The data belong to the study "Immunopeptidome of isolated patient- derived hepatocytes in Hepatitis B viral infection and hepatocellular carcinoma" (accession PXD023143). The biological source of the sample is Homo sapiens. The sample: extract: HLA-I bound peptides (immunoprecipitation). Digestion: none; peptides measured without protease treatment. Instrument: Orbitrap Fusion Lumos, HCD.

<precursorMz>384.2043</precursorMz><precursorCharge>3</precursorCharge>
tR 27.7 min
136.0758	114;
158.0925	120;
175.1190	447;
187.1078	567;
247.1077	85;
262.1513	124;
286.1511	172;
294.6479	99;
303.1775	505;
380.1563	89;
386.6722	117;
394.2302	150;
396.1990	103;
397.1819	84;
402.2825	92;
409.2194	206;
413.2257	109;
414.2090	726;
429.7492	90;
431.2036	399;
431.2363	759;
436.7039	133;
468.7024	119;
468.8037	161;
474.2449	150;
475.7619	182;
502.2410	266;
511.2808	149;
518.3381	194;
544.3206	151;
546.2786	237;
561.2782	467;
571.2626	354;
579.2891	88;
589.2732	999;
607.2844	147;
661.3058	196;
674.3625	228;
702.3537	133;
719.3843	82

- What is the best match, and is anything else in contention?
  EYRASLQQR [0.99]

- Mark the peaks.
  {"b5-H2O": 589.2732, "y3": 431.2363, "y3-NH3": 414.2090, "y2": 303.1775, "y1": 175.1190, "b3-H2O": 431.2036, "b4-H2O": 502.2410, "y2-NH3": 286.1511, "y4": 544.3206, "y8(2+)": 511.2808, "b5": 607.2844, "b6-H2O": 702.3537, "y1-NH3": 158.0925, "immonium Y": 136.0758, "y3-H2O": 413.2257, "y7(2+)": 429.7492, "a5": 579.2891}

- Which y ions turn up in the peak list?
  y1, y2, y3, y4, y7 and y8.

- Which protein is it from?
  Protrudin (ZFYVE27, Q5T4F4), residues 225 to 233.

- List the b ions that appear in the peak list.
  b5.

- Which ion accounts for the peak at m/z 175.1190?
  Ion: y1. m/z: 175.1190. Corresponds to the last residue (R), charge 1+.